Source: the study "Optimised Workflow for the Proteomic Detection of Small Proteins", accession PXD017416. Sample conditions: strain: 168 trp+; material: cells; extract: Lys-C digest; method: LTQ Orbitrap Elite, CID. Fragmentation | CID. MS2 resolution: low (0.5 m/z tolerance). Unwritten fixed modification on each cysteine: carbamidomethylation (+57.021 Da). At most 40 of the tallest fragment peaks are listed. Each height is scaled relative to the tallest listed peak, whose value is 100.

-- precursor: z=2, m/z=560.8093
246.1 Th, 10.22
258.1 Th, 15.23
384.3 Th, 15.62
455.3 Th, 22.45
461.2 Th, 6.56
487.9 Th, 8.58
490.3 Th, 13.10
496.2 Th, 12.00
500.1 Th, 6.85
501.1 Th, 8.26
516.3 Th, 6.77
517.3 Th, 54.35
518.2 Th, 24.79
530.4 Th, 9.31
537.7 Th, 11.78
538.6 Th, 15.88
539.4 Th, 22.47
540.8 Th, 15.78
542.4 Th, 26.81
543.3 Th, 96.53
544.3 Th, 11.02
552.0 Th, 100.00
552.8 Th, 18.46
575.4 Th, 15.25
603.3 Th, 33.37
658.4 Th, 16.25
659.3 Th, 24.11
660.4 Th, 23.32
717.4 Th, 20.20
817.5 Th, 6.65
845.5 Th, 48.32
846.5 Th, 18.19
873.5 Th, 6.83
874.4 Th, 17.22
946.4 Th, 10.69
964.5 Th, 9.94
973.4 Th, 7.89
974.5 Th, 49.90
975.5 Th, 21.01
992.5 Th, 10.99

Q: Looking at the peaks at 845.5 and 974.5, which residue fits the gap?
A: Peak-to-peak difference 129.0; matches glutamate (E), residue mass 129.0.

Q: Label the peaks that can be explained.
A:
461.2  y4
518.2  y5
964.5  y9
490.3  b4
603.3  b5
717.4  b7
845.5  b8
974.5  b9
487.9  b9^2+
258.1  y2-18
817.5  a8
552.0  precursor-18^2+
846.5  b8 isotope
975.5  b9 isotope

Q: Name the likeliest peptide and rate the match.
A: RLGYIGGQEK, 99%

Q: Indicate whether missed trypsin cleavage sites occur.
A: The enzyme failed to cut after R1, giving a count of 1.

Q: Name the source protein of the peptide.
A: HTH-type transcriptional repressor MelR (melR, O34829), residues 180 to 189.

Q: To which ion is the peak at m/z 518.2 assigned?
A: The peak at m/z 518.2 is assigned to y5, which represents the last 5 residues (GGQEK), charge 1+.

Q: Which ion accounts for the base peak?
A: mz=552.0; ion=precursor-18^2+; description=the whole peptide after loss of water